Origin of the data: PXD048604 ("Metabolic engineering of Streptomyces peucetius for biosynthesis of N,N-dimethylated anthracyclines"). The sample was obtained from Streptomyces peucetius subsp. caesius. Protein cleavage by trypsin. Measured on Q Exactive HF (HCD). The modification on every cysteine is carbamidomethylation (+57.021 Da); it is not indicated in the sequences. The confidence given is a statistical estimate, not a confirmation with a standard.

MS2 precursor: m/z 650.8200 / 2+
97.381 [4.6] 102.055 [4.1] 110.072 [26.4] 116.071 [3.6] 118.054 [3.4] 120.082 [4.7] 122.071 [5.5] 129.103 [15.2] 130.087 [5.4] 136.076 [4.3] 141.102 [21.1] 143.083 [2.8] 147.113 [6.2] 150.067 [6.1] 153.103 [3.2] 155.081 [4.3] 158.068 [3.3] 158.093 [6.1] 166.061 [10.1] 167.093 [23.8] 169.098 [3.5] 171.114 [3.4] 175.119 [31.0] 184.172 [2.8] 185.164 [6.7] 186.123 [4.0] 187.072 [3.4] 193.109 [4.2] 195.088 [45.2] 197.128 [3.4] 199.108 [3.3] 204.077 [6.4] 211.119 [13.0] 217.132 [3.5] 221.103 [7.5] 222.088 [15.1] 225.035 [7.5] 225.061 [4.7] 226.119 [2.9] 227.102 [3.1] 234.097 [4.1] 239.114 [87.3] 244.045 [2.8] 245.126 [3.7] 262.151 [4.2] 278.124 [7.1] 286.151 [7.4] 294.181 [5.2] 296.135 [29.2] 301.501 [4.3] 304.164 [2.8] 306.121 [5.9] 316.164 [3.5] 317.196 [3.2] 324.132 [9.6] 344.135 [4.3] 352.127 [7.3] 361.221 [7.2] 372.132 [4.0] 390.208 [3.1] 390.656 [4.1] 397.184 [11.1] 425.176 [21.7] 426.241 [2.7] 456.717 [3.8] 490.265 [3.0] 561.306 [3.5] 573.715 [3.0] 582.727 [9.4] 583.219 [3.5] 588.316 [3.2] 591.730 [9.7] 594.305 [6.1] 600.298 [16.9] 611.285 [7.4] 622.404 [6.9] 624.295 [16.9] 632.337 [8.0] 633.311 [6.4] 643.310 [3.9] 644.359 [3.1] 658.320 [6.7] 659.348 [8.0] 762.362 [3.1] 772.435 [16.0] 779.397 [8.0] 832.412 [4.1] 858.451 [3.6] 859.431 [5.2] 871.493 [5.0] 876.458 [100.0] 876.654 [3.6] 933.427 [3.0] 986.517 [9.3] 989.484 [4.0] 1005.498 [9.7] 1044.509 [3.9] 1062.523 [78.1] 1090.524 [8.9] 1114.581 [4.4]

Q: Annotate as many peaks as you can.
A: 102.055 (imm E) | 110.072 (imm H) | 120.082 (imm F) | 143.083 (int(AA)) | 158.093 (y1-NH3) | 167.093 (int(HG-CO)) | 175.119 (y1) | 187.072 (int(GE)) | 195.088 (int(HG)) | 199.108 (int(EP-CO)) | 211.119 (a2) | 221.103 (b2-H2O) | 227.102 (int(EP)) | 239.114 (b2) | 245.126 (y2-NH3) | 262.151 (y2) | 278.124 (b3-H2O) | 296.135 (b3) | 306.121 (int(HGE-H2O)) | 316.164 (int(PFA)) | 324.132 (int(HGE)) | 361.221 (y3) | 390.208 (y7 2+) | 397.184 (b8-H2O 2+) | 425.176 (b4) | 490.265 (y4) | 561.306 (y5) | 600.298 (y11 2+) | 632.337 (y6) | 779.397 (y7) | 858.451 (y8-H2O) | 859.431 (y8-NH3) | 876.458 (y8) | 1005.498 (y9) | 1044.509 (y10-H2O) | 1062.523 (y10)

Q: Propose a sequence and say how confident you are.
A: THGEPFAAEVSR (99%)

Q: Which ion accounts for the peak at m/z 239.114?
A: The signal at m/z 239.114 corresponds to b2, namely the first 2 residues (TH), charge 1+.

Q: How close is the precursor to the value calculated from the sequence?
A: Expected m/z 650.8177; deviation +3.6 ppm.

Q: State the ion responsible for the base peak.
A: m/z: 876.458 | Ion: y8 | Description: the last 8 residues (PFAAEVSR), charge 1+

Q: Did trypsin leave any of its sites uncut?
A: No site was missed.